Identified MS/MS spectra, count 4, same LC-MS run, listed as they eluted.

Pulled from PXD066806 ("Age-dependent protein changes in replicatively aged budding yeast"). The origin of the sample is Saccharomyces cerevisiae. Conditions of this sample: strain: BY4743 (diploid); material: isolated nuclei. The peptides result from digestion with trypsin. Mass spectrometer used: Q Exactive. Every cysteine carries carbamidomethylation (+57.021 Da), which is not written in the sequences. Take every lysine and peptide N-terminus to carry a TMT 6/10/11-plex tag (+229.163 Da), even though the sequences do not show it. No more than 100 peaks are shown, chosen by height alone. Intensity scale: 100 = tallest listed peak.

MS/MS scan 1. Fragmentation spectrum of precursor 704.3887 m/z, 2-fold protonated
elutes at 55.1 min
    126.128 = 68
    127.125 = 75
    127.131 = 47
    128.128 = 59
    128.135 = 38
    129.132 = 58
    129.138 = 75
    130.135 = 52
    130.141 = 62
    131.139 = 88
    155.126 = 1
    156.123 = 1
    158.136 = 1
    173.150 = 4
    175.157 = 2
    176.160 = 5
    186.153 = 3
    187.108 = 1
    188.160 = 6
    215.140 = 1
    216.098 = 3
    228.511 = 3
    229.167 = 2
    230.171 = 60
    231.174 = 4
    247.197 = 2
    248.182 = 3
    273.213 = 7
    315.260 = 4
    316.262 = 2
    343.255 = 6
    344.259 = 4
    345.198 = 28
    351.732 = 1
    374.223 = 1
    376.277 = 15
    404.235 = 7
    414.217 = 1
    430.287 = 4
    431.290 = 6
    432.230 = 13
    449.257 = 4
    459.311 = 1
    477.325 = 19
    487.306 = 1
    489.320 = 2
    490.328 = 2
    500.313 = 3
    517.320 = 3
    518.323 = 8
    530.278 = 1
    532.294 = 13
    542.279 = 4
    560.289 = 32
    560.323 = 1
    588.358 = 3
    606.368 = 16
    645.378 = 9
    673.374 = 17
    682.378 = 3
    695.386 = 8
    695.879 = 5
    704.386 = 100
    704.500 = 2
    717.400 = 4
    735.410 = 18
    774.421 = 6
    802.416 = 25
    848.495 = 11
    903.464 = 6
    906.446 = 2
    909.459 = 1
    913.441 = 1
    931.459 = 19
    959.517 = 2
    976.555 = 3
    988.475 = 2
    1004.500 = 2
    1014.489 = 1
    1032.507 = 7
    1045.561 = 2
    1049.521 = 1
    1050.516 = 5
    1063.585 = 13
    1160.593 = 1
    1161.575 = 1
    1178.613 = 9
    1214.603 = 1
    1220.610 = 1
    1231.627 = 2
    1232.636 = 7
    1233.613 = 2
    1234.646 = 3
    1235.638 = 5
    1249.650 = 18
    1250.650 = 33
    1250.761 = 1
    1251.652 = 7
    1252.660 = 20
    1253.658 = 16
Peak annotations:
- 376.277: y(1)
- 477.325: y(2)
- 606.368: y(3)
- 735.410: y(4)
- 848.495: y(5)
- 976.555: y(6)
- 1063.585: y(7)
- 532.294: y(7)++
- 345.198: b(1)
- 432.230: b(2)
- 560.289: b(3)
- 673.374: b(4)
- 802.416: b(5)
- 931.459: b(6)
- 1032.507: b(7)
- 459.311: y(2)-H2O
- 588.358: y(3)-H2O
- 717.400: y(4)-H2O
- 414.217: b(2)-H2O
- 542.279: b(3)-H2O
- 913.441: b(6)-H2O
- 1014.489: b(7)-H2O
- 404.235: a(2)
- 645.378: a(4)
- 774.421: a(5)
- 903.464: a(6)
- 695.386: p-H2O++
- 695.879: p-NH3++
- 216.098: internal SQ
- 230.171: intact tag
- 126.128: reporter
- 127.125: reporter
- 127.131: reporter
- 128.128: reporter
- 128.135: reporter
- 129.132: reporter
- 129.138: reporter
- 130.135: reporter
- 130.141: reporter
- 131.139: reporter
- 231.174: intact tag M+1
Best candidate: DSQLEETK
Match confidence: 0.99
Other contenders: none
Calculated mass: 1406.7659 Da
Species: Saccharomyces cerevisiae
Observed mass: 1406.763 Da

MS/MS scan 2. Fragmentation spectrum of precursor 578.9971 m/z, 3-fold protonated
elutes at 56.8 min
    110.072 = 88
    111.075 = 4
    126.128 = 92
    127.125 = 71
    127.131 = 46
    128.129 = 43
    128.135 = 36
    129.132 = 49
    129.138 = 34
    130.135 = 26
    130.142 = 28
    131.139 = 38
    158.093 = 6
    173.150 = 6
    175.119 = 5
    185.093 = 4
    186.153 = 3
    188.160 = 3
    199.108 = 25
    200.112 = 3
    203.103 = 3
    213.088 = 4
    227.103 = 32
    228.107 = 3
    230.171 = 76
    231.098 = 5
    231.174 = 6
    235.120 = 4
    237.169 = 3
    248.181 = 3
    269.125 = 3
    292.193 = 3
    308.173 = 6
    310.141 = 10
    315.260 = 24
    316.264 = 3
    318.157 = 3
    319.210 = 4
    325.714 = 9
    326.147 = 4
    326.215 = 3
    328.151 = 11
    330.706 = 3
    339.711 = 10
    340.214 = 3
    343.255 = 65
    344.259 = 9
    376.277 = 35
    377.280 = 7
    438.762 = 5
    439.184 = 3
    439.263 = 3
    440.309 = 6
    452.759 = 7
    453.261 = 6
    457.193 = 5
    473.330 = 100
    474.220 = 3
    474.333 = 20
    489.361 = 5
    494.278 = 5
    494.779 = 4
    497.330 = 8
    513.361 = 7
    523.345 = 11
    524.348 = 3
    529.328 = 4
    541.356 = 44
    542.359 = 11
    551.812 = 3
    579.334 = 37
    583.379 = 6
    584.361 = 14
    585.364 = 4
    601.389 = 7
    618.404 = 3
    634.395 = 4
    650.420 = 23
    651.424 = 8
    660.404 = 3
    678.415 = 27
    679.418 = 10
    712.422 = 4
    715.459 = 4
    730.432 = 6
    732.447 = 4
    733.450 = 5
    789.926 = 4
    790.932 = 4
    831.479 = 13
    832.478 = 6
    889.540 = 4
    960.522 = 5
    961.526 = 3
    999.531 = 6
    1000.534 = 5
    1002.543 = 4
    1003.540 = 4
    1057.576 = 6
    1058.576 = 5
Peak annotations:
- 376.277: y(1)
- 473.330: y(2)
- 237.169: y(2)++
- 601.389: y(3)
- 730.432: y(4)
- 831.479: y(5)
- 960.522: y(6)
- 1057.576: y(7)
- 343.255: b(1)
- 440.309: b(2)
- 541.356: b(3)
- 678.415: b(4)
- 339.711: b(4)++
- 452.759: b(6)++
- 583.379: y(3)-H2O
- 584.361: y(3)-NH3
- 712.422: y(4)-H2O
- 523.345: b(3)-H2O
- 660.404: b(4)-H2O
- 330.706: b(4)-H2O++
- 494.278: b(7)-H2O++
- 315.260: a(1)
- 513.361: a(3)
- 650.420: a(4)
- 199.108: internal PT
- 203.103: internal ET-CO
- 213.088: internal ET-H2O
- 227.103: internal PE
- 231.098: internal ET
- 235.120: internal HP
- 310.141: internal PET-H2O
- 328.151: internal PET
- 457.193: internal PETE
- 110.072: Imm-H
- 230.171: intact tag
- 126.128: reporter
- 127.125: reporter
- 127.131: reporter
- 128.129: reporter
- 128.135: reporter
- 129.132: reporter
- 129.138: reporter
- 130.135: reporter
- 130.142: reporter
- 131.139: reporter
- 111.075: Imm-H M+1
- 200.112: internal PT M+1
- 228.107: internal PE M+1
- 231.174: intact tag M+1
- 316.264: a(1) M+1
- 340.214: b(4)++ M+1
- 344.259: b(1) M+1
- 377.280: y(1) M+1
- 453.261: b(6)++ M+1
- 474.333: y(2) M+1
- 494.779: b(7)-H2O++ M+1
- 524.348: b(3)-H2O M+1
- 542.359: b(3) M+1
- 585.364: y(3)-NH3 M+1
- 651.424: a(4) M+1
- 679.418: b(4) M+1
- 832.478: y(5) M+1
- 961.526: y(6) M+1
- 1058.576: y(7) M+1
Best candidate: IPTHPETEQPK
Match confidence: 0.99
Other contenders: none
Calculated mass: 1733.9718 Da
Species: Saccharomyces cerevisiae
Observed mass: 1733.969 Da

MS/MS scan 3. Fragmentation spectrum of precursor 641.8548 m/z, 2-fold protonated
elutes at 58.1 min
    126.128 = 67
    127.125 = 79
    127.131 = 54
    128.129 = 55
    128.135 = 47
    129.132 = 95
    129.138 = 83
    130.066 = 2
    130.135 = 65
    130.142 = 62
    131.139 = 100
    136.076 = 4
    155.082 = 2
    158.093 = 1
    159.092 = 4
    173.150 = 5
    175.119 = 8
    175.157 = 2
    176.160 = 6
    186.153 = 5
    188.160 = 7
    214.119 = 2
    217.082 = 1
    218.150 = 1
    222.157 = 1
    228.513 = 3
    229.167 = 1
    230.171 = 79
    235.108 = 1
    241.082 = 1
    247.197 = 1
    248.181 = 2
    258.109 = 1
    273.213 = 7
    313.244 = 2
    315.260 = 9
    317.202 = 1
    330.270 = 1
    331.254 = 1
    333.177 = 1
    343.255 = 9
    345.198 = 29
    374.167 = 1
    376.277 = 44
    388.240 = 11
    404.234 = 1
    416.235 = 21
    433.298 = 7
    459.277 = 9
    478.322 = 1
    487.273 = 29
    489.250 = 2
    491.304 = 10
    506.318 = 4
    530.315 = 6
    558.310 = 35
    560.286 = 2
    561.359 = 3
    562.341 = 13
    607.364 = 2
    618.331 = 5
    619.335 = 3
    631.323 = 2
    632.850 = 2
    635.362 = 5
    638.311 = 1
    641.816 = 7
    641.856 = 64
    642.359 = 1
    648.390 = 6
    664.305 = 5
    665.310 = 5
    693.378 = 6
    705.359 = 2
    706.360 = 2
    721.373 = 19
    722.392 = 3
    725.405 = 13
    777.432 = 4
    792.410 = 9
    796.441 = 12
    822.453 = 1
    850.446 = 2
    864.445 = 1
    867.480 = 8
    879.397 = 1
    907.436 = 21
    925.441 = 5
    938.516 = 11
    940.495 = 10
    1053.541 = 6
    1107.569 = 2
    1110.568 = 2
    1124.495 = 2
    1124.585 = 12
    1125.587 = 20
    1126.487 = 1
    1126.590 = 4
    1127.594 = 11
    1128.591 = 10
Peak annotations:
- 376.277: y(1)
- 491.304: y(2)
- 562.341: y(3)
- 725.405: y(4)
- 796.441: y(5)
- 867.480: y(6)
- 938.516: y(7)
- 345.198: b(1)
- 416.235: b(2)
- 487.273: b(3)
- 558.310: b(4)
- 721.373: b(5)
- 792.410: b(6)
- 907.436: b(7)
- 850.446: y(6)-NH3
- 317.202: a(1)
- 388.240: a(2)
- 459.277: a(3)
- 530.315: a(4)
- 693.378: a(5)
- 632.850: p-H2O++
- 641.856: p++
- 214.119: internal AAA
- 235.108: internal AY
- 136.076: Imm-Y
- 230.171: intact tag
- 126.128: reporter
- 127.125: reporter
- 127.131: reporter
- 128.129: reporter
- 128.135: reporter
- 129.132: reporter
- 129.138: reporter
- 130.135: reporter
- 130.142: reporter
- 131.139: reporter
- 642.359: p++ M+1
Best candidate: DAAAYADK
Match confidence: 0.99
Other contenders: none
Calculated mass: 1281.6971 Da
Species: Saccharomyces cerevisiae
Observed mass: 1281.695 Da

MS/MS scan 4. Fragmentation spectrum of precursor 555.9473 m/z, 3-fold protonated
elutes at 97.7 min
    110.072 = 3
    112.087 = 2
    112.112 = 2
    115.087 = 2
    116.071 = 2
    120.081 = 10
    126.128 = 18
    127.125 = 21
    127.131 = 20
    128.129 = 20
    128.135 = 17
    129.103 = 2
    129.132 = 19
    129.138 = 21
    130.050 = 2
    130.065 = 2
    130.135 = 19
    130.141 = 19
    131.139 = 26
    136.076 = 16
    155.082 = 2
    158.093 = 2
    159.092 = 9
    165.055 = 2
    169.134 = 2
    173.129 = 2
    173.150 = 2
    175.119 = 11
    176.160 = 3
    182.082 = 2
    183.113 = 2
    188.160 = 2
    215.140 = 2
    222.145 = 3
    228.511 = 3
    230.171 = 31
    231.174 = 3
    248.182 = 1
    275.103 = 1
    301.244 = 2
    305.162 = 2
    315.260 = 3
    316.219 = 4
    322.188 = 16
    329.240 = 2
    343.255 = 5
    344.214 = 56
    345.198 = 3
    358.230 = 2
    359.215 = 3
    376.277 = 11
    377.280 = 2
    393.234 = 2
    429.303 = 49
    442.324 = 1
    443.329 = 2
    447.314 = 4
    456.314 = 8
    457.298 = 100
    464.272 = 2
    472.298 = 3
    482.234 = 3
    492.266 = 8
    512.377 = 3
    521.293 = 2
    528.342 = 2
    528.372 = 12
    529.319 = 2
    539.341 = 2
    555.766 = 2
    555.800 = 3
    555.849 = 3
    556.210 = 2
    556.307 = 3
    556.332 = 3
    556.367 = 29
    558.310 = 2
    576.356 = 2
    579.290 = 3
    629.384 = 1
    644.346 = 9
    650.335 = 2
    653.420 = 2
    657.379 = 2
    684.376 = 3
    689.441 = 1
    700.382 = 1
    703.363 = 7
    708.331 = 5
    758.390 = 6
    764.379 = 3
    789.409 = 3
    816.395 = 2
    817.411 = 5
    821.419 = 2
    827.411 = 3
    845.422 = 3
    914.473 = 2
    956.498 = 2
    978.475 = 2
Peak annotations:
- 175.119: y(1)
- 322.188: y(2)
- 579.290: y(5)
- 708.331: y(6)
- 821.419: y(7)
- 343.255: b(1)
- 472.298: b(2)
- 529.319: b(3)
- 644.346: b(4)
- 758.390: b(5)
- 845.422: b(6)
- 158.093: y(1)-NH3
- 305.162: y(2)-NH3
- 827.411: b(6)-H2O
- 315.260: a(1)
- 112.087: Imm-R-NH3
- 120.081: Imm-F
- 230.171: intact tag
- 126.128: reporter
- 127.125: reporter
- 127.131: reporter
- 128.129: reporter
- 128.135: reporter
- 129.132: reporter
- 129.138: reporter
- 130.135: reporter
- 130.141: reporter
- 131.139: reporter
- 231.174: intact tag M+1
Best candidate: IEGDNSLEAADFR
Match confidence: 0.99
Other contenders: none
Calculated mass: 1664.8209 Da
Observed mass: 1664.820 Da